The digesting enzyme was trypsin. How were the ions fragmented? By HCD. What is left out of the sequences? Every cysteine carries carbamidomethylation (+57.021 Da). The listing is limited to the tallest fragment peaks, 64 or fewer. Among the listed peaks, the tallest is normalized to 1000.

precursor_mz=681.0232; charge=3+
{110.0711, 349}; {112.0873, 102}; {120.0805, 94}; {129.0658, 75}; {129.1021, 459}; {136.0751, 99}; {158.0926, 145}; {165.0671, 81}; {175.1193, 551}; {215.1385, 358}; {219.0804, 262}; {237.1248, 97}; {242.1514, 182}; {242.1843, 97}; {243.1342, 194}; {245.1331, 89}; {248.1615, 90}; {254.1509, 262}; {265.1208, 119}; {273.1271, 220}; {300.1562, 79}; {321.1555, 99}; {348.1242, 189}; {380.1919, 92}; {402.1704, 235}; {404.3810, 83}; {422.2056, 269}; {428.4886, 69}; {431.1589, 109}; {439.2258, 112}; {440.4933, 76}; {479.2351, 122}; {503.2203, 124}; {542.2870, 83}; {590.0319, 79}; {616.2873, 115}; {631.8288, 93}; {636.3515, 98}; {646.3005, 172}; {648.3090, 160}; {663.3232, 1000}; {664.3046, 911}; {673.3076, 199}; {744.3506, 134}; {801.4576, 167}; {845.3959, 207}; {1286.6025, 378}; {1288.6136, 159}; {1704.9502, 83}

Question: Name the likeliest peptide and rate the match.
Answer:
* LEGTLLKPNMVTAGHACTK | near certain

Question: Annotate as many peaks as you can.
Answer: 110.0711 (H immonium); 129.1021 (y1-H2O); 215.1385 (a2); 243.1342 (b2); 248.1615 (y2); 300.1562 (b3); 479.2351 (y4); 616.2873 (y5); 673.3076 (y6); 744.3506 (y7); 845.3959 (y8); 1286.6025 (y12)

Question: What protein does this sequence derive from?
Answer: Fructose-bisphosphate aldolase B (ALDOB, P05062), residues 224 to 242.

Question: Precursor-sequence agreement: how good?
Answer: That is an error of -0.9 ppm, since the calculated m/z is 681.0238.